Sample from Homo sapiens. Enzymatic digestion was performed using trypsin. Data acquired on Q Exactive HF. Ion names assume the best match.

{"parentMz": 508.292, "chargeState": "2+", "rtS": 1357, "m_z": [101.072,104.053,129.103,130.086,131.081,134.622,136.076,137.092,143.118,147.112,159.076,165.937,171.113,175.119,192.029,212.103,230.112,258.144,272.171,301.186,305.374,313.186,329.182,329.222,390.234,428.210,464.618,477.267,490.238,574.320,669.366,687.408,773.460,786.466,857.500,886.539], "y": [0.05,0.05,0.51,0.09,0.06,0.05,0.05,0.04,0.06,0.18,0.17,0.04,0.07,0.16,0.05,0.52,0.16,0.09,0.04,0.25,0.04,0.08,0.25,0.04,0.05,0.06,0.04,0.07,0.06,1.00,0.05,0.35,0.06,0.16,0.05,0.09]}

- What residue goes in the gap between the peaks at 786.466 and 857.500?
  They sit 71.034 apart, and that matches alanine (A) (residue mass 71.037).

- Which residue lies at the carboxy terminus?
  Residue: lysine (K).

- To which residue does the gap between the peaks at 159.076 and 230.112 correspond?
  Here the gap is 71.036, a match for alanine (A) with its residue mass of 71.037.

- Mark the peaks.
  147.112 = y(1) +K | 390.234 = y(3) +KD | 477.267 = y(4) +S | 574.320 = y(5) +P | 687.408 = y(6) +I | 786.466 = y(7) +V | 857.500 = y(8) +A | 159.076 = b(2) +AS | 230.112 = b(3) +A | 329.182 = b(4) +V | 129.103 = y(1)-H2O | 130.086 = y(1)-NH3 | 212.103 = b(3)-H2O | 131.081 = a(2) | 301.186 = a(4) | 143.118 = internal AV-CO | 171.113 = internal AV | 258.144 = internal SAV | 313.186 = internal PSK | 428.210 = internal PSKD

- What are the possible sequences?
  {"ASAVIPSKDK": "confident, 99%"}